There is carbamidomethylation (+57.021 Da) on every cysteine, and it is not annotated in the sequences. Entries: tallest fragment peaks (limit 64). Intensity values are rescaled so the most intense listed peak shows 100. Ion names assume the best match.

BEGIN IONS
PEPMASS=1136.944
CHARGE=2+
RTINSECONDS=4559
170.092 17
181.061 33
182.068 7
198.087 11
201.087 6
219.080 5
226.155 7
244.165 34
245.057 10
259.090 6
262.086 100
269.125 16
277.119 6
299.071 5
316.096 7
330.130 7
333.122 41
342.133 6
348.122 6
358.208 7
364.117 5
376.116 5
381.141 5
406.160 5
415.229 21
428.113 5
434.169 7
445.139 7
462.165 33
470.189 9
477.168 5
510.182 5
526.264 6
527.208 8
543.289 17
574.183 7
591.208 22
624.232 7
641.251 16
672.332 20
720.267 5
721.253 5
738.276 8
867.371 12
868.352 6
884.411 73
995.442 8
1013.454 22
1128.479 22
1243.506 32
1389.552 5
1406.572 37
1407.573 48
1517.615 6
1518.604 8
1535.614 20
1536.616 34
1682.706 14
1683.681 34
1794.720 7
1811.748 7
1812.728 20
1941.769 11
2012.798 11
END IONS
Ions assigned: 198.09 is b2-CH4SO | 201.09 is AE internal | 219.08 is M(+15.99)A internal | 226.16 is y2-H2O | 244.17 is y2 | 245.06 is b2-NH3 | 259.09 is EE internal | 262.09 is b2 | 269.13 is b3-CH4SO | 277.12 is EF internal | 316.10 is b3-NH3 | 330.13 is AEE internal | 333.12 is b3 | 348.12 is M(+15.99)AE internal | 358.21 is y3 | 406.16 is EEF internal | 415.23 is y4 | 434.17 is a4 | 445.14 is b4-NH3 | 462.17 is b4 | 470.19 is PDEQ internal | 477.17 is M(+15.99)AEE internal | 526.26 is y5-NH3 | 527.21 is b5-CH4SO | 543.29 is y5 | 574.18 is b5-NH3 | 591.21 is b5 | 641.25 is PDEQGN internal | 672.33 is y6 | 720.27 is b6-H2O | 721.25 is b6-NH3 | 738.28 is b6 | 884.41 is y8 | 995.44 is y9-H2O | 1013.45 is y9 | 1128.48 is y10 | 1243.51 is y11 | 1389.55 is y12-NH3 | 1406.57 is y12 | 1407.57 is y12 iso1 | 1517.62 is y13-H2O | 1535.61 is y13 | 1536.62 is y13 iso1
Sequence: NM(+15.99)AEEFEYDDEPDEQGNPK
Posterior probability: 99%
Other possibilities: none
Modified residues: oxidation on M2; Elemental formula: C94H133N23O41S; Theoretical neutral mass: 2271.8750 Da; Matched intensity: 77%; Bond coverage: 15 of 18; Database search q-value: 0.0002; Protein's organism: Saccharomyces cerevisiae

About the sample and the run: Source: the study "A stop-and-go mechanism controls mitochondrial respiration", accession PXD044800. Material from Saccharomyces cerevisiae was analysed. The sample: material: mitochondria. Protein cleavage by trypsin. Instrument for these spectra: Orbitrap Exploris 480.